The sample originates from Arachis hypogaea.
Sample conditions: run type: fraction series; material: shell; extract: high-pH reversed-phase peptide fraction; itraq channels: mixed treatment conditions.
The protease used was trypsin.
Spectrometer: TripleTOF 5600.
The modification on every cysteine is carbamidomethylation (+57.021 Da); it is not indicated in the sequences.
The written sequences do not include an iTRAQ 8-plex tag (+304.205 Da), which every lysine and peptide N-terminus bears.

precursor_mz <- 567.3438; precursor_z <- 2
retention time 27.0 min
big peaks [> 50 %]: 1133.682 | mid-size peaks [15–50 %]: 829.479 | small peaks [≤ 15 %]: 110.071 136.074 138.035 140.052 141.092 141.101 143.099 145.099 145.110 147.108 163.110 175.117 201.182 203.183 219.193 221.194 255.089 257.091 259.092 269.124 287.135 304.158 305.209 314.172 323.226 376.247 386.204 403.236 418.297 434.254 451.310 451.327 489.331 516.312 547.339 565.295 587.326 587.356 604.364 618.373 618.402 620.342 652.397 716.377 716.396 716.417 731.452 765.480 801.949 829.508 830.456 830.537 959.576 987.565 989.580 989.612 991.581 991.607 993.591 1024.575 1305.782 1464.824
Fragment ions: 175.117 = y(1)+ | 304.158 = y(2)+ | 403.236 = y(3)+ | 516.312 = y(4)+ | 587.356 = y(5)+ | 716.396 = y(6)+ | 418.297 = b(1)+ | 547.339 = b(2)+ | 618.373 = b(3)+ | 731.452 = b(4)+ | 830.537 = b(5)+ | 959.576 = b(6)+ | 287.135 = y(2)-NH3+ | 386.204 = y(3)-NH3+ | 1133.682 = precursor+
First choice: LEAIVER, probability 99%
Mods: only the fixed ones
Elemental formula: C43[13C]7H88N13[15N]O15
Explained intensity: 41%
Bond coverage: 6 of 6
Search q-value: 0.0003
Observed mass: 1132.673 Da